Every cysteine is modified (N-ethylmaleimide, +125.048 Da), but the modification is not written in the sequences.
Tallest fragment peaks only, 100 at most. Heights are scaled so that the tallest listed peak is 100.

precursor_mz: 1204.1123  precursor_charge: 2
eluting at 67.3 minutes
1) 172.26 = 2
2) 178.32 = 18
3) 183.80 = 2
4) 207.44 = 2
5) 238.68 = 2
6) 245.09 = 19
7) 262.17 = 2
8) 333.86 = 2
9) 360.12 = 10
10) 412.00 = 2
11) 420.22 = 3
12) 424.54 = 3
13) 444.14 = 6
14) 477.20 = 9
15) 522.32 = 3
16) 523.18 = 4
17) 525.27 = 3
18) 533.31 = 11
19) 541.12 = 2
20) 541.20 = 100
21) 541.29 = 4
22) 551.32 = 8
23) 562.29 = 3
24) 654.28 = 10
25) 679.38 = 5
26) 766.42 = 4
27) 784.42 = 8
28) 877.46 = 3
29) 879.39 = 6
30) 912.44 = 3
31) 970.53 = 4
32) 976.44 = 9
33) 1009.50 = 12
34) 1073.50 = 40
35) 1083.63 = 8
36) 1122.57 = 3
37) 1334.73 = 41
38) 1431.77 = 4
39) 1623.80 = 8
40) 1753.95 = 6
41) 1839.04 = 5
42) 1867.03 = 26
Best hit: LVGDGTIQPKPEVPPPQIPM(ox)DY [90%]
Modifications: oxidation on M20
Share of listed intensity explained: 83%
Order not fixed by the main ion series: L1-Q8, P9-V13, P16-Q17, M20-Y22
Marked peaks: 245.09: internal PM(ox); 360.12: internal PM(ox)D; 420.22: internal PPPQ; 444.14: y3; 477.20: y4-CH4SO; 523.18: y4-H2O; 525.27: b6-H2O; 533.31: internal PPPQI; 541.20: y4; 551.32: internal PKPEV; 654.28: y5; 766.42: b8-H2O; 784.42: b8; 879.39: y7; 976.44: y8; 1009.50: y9-CH4SO; 1073.50: y9; 1334.73: b13; 1431.77: b14; 1623.80: y14; 1753.95: b17; 1839.04: a18; 1867.03: b18

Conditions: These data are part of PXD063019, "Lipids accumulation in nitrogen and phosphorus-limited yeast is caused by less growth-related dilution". Species in the dataset: Yarrowia lipolytica and Rhodotorula toruloides. Recorded for this sample: strain: IFO0880; material: cells; method: label-free data-dependent acquisition, Orbitrap Fusion Lumos. The protein sample was treated with trypsin for digestion. Spectra were acquired by HCD fragmentation.